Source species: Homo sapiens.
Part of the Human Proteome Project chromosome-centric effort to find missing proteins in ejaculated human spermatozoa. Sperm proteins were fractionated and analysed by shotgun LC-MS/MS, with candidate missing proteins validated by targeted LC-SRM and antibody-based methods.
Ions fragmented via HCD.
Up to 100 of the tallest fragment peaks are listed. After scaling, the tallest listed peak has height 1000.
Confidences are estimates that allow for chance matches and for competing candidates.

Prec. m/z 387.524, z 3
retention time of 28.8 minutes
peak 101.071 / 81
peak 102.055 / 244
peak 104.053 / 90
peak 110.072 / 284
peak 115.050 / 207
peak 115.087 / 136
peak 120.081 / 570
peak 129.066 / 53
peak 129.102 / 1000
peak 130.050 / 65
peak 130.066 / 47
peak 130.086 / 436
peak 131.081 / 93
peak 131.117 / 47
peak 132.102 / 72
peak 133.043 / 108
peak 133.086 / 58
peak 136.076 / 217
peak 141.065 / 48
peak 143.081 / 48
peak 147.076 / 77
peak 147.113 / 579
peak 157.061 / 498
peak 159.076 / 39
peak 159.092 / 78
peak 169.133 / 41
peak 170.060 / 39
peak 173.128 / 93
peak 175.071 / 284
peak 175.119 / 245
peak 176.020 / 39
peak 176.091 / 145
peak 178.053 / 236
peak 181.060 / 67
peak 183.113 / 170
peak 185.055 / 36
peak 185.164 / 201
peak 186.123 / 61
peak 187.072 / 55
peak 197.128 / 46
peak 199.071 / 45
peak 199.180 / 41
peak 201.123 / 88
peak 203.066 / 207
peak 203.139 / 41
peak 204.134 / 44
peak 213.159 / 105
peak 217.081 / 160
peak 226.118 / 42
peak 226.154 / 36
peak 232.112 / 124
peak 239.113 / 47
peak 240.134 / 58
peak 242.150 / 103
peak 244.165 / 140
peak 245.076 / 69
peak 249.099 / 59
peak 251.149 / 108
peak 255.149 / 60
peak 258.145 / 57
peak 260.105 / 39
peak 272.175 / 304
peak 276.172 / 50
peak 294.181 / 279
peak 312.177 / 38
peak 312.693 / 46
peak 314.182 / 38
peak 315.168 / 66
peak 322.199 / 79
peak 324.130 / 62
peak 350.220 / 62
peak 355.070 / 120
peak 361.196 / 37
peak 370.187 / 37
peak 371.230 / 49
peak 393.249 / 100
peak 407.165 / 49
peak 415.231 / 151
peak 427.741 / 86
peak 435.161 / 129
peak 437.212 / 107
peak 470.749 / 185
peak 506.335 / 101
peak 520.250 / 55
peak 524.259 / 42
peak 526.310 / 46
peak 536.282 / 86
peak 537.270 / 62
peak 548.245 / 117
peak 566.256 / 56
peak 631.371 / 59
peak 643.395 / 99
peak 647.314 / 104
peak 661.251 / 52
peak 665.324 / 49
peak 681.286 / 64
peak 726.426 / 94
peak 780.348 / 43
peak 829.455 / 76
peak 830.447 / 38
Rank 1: SDEGEHLVFK (prob. 0.99)
Mods: none
Observed mass: 1159.550 Da
Residues whose order the peaks leave open: G4-E5
Labelled peaks:
- y1-H2O, 129.10
- y1, 147.11
- imm F, 120.08
- y1-NH3, 130.09
- imm H, 110.07
- a2, 175.07
- y2, 294.18
- imm E, 102.06
- b2, 203.07
- y8-H2O++, 470.75
- y7++, 415.23
- GEHL internal, 437.21
- y4, 506.34
- y3, 393.25
- y5, 643.40
- y5++, 322.20
- y7, 829.46
- HLV internal, 350.22
- GEH internal, 324.13
- y9++, 537.27
- y2-H2O, 276.17
- y3++, 197.13
- b2-H2O, 185.06